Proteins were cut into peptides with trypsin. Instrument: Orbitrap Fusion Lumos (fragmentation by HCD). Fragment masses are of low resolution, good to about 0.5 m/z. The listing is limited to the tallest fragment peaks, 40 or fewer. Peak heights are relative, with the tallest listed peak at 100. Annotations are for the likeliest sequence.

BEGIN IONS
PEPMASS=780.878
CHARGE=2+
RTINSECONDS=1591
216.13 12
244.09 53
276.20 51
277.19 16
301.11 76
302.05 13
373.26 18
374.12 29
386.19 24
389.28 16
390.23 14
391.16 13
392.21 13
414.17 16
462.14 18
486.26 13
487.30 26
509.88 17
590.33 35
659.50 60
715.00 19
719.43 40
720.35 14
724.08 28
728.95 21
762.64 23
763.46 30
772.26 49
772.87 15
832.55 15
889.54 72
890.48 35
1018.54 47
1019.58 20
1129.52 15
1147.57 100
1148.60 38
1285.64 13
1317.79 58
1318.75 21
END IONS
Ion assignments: 216.13: a2 | 244.09: b2 | 276.20: y2 | 301.11: b3 | 386.19: a4 | 414.17: b4 | 462.14: y4 | 509.88: y9^2+ | 590.33: y5 | 659.50: y12^2+ | 715.00: y13-18^2+ | 719.43: y6 | 720.35: y6 13C | 724.08: y13^2+ | 772.26: prec-18^2+ | 832.55: y7 | 889.54: y8 | 890.48: y8 13C | 1018.54: y9 | 1019.58: y9 13C | 1129.52: y10-18 | 1147.57: y10 | 1148.60: y10 13C | 1285.64: b12 | 1317.79: y12 | 1318.75: y12 13C
Peptide call: NEGIEEGLEKGETR, 99%
Share of listed intensity explained: 78%
Backbone bonds with an ion: 11 of 13
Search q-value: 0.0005
Neutral mass: 1559.741 Da
Stretches of unproven order: G11-E12, T13-R14